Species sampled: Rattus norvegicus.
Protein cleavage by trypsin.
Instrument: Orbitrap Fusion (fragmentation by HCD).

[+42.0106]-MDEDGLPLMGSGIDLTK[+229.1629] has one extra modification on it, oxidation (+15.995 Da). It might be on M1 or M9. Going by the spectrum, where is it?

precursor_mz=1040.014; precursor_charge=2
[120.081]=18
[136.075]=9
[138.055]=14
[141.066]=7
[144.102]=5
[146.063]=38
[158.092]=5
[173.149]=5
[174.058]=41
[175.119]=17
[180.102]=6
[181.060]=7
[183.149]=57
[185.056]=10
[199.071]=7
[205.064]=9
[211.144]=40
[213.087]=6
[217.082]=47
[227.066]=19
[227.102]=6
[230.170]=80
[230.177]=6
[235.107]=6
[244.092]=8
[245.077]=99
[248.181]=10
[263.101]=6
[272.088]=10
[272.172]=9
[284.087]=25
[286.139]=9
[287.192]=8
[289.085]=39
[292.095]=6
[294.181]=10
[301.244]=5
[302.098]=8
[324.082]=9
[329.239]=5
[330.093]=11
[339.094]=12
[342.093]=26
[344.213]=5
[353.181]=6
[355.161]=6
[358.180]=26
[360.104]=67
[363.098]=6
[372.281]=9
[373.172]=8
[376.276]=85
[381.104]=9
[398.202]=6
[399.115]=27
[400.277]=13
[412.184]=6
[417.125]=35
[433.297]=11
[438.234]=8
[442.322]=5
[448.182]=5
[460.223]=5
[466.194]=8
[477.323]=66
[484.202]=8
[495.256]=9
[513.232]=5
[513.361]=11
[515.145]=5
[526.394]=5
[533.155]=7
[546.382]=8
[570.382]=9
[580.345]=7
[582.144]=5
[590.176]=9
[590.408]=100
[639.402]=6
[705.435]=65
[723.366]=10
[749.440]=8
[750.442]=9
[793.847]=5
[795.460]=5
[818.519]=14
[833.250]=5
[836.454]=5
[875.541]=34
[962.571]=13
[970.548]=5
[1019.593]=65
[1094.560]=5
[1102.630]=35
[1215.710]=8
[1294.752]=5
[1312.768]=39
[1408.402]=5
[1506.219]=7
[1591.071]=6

Evidence: b1 at 174.058, b2 at 289.085 and b5 at 590.176. Fits M9. Does not fit M1. The site turns out to be M9: [+42.0106]-MDEDGLPLM[+15.9949]GSGIDLTK[+229.1629].

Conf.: almost certain, 99%
Fragment matches: y3 = 590.408 | y1 = 376.276 | tag ion = 230.170 | int. DED = 360.104 | y2 = 477.323 | y8 = 1019.593 | y4 = 705.435 | b1 = 174.058 | y11-CH4SO = 1312.768 | b2 = 289.085 | a1 = 146.063 | int. DEDG = 417.125 | y9-CH4SO = 1102.630 | y6 = 875.541 | int. PLM[+15.9949] = 358.180 | int. DED-H2O = 342.093 | int. EDG-H2O = 284.087 | y5 = 818.519 | y7 = 962.571 | int. DGL = 286.139 | b5 = 590.176 | int. EDG = 302.098 | int. SGID = 373.172 | y10-CH4SO = 1215.710 | b4 = 533.155 | int. M[+15.9949]GS = 292.095 | b4-H2O = 515.145